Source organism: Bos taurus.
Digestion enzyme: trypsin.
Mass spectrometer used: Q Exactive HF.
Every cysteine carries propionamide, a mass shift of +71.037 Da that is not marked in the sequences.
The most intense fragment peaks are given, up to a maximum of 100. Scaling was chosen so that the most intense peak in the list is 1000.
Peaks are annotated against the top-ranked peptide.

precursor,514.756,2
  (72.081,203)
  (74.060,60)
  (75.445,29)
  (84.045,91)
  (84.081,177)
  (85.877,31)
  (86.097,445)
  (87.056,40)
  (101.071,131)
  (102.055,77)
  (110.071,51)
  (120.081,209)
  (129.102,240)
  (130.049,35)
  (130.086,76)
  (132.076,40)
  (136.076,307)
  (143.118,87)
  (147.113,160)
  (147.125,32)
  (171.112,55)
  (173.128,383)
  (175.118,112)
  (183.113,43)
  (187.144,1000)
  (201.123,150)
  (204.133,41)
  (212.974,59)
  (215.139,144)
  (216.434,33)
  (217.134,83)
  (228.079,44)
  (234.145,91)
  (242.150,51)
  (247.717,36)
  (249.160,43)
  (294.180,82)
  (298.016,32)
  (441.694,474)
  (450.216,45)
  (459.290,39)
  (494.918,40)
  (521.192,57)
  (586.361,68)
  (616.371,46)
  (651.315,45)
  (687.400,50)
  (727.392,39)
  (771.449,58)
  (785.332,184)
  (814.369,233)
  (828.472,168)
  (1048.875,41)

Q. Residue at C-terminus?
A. The residue is lysine (K).

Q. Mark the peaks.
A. 74.06 a1 | 84.05 immonium Q-NH3 | 84.08 immonium K-NH3 | 86.10 immonium L/I | 87.06 immonium N | 101.07 immonium Q | 120.08 immonium F | 129.10 y1-H2O | 130.09 y1-NH3 | 136.08 immonium Y | 147.11 y1 | 187.14 a2 | 215.14 b2 | 294.18 y2 | 651.32 y5 | 814.37 y6

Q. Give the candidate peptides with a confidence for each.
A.
1. TIYNQDFK (confidence 95%)

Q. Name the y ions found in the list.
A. y1, y2, y5 and y6.